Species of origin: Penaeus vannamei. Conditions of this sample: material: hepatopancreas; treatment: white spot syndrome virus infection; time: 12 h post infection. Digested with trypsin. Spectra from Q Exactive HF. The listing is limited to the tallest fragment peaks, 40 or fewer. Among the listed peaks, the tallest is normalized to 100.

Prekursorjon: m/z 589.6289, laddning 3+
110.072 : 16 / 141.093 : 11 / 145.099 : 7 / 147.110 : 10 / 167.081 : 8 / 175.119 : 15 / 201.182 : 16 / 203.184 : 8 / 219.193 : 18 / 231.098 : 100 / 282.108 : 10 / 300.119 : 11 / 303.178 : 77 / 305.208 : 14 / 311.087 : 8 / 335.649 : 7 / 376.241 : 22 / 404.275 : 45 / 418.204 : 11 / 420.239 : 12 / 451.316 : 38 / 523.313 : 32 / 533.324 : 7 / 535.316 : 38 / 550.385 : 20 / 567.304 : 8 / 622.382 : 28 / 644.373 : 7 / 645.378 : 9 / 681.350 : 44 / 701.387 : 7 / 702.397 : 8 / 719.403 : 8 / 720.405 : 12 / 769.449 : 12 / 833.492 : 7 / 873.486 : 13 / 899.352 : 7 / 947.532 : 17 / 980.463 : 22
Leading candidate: [+304.2054]-AFVFVDNHDN[+0.9840]QR
ID confidence: very strong
Formula: C71[13C]7H115N22[15N]O24; Precursor mass error: -2.4 ppm; Cleavages seen: 8 of 11; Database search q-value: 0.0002; Observed mass: 1765.865 Da; Order not fixed by the main ion series: A1-F2, D6-N7, H8-D9
Annotation: 175.119 is y1; 303.178 is y2; 418.204 is y3; 335.649 is y5²⁺; 899.352 is y7; 523.313 is b2; 622.382 is b3; 769.449 is b4; 110.072 is immonium H; 305.208 is cleaved tag